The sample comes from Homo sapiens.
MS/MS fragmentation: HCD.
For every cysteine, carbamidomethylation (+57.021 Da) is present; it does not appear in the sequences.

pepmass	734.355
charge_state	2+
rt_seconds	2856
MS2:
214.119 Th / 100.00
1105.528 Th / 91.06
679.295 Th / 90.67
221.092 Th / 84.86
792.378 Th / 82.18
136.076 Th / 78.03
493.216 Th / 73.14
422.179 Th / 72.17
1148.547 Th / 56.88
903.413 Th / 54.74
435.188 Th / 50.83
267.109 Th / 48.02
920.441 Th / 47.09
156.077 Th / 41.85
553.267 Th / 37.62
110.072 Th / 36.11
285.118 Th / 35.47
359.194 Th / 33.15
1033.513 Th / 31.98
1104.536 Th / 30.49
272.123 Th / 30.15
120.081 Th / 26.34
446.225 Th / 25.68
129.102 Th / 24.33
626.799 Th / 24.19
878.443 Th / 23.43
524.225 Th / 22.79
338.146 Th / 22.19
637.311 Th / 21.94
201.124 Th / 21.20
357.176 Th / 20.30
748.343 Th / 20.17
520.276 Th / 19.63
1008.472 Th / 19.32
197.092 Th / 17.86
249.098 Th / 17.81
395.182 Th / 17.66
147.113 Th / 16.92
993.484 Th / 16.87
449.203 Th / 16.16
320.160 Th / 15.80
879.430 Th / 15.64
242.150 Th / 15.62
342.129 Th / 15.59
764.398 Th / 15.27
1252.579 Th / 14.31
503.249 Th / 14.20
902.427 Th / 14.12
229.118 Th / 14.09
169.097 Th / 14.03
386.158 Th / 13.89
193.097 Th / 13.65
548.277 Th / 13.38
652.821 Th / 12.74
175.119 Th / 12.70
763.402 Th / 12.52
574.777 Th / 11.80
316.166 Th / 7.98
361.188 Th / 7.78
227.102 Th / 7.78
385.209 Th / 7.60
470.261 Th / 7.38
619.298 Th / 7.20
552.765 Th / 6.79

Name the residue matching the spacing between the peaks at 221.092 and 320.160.
The spacing comes out at 99.068. That corresponds to valine (V), residue mass 99.068.

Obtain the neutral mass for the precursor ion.
1466.695 Da. Working: subtract the proton mass 1.00728 from the m/z, then multiply by 2.

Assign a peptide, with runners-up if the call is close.
YGVDLQLWAHEH
Certainty: almost certain, 99%

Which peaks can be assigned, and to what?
{"y1": 156.08, "y2": 285.12, "y3": 422.18, "y4": 493.22, "y5": 679.30, "y6": 792.38, "y7": 920.44, "y8": 1033.51, "y9": 1148.55, "y9++": 574.78, "y11++": 652.82, "b2": 221.09, "b3": 320.16, "b4": 435.19, "b5": 548.28, "y2-H2O": 267.11, "y7-H2O": 902.43, "y7-NH3": 903.41, "a2": 193.10, "a5": 520.28, "internal DL-CO": 201.12, "internal DL": 229.12, "internal LQ": 242.15, "internal GVD": 272.12, "internal AHE": 338.15, "internal DLQ": 357.18, "internal GVDL": 385.21, "internal WAH": 395.18, "internal DLQL": 470.26, "internal WAHE": 524.23, "immonium H": 110.07, "immonium Y": 136.08}

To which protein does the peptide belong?
Acid phosphatase type 7 (ACP7, Q6ZNF0), residues 324 to 335.

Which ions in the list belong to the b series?
b2, b3, b4 and b5.